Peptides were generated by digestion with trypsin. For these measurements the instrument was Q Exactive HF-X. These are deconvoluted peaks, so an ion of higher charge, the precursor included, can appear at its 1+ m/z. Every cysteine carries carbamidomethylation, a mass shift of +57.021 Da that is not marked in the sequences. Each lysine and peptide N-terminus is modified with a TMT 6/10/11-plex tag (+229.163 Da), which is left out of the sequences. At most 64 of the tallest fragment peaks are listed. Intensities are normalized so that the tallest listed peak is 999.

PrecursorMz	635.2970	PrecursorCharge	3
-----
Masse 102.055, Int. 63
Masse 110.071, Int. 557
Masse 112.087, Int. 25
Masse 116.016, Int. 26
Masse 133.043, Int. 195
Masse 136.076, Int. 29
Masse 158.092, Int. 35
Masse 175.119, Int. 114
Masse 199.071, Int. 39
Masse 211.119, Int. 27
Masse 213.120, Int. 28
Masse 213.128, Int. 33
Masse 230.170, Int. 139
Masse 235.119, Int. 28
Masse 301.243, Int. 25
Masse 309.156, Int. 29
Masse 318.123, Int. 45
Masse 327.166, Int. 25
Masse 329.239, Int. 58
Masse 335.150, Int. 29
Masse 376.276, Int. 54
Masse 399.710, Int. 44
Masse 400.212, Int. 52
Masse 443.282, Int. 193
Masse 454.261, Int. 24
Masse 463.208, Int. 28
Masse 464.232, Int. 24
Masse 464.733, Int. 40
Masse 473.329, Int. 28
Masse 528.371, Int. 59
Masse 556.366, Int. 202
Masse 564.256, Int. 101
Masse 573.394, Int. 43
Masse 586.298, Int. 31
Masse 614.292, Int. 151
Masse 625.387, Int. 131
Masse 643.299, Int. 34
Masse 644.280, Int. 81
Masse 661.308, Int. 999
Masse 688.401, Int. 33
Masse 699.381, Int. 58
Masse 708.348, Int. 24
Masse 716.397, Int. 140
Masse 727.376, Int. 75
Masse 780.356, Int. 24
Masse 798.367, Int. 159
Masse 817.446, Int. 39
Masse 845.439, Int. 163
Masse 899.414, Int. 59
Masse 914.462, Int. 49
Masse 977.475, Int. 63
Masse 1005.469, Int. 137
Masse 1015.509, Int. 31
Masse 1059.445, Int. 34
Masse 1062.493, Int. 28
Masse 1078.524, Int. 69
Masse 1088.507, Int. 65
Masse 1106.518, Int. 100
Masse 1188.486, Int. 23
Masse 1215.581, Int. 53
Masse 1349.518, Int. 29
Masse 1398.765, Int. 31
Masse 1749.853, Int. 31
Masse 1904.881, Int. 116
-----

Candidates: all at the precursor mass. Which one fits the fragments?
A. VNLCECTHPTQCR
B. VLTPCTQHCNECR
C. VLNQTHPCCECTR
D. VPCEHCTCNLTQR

It is A, VNLCECTHPTQCR.

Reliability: very high
Interpreted peaks: y1 = 175.119, y2 = 335.150, y3 = 463.208, y4 = 564.256, y5 = 661.308, y6 = 798.367, y7 = 899.414, y8 = 1059.445, y9 = 1188.486, b1 = 329.239, b2 = 443.282, b3 = 556.366, b4 = 716.397, b5 = 845.439, b6 = 1005.469, b7 = 1106.518, y1-NH3 = 158.092, y2-NH3 = 318.123, y5-H2O = 643.299, y5-NH3 = 644.280, y6-H2O = 780.356, b7-H2O = 1088.507, a1 = 301.243, a3 = 528.371, a4 = 688.401, a5 = 817.446, a6 = 977.475, a7 = 1078.524, int HP = 235.119, int PTQ-H2O = 309.156, int PTQ = 327.166, immonium E = 102.055, immonium H = 110.071, immonium R-NH3 = 112.087, immonium C(cam) = 133.043, whole tag = 230.170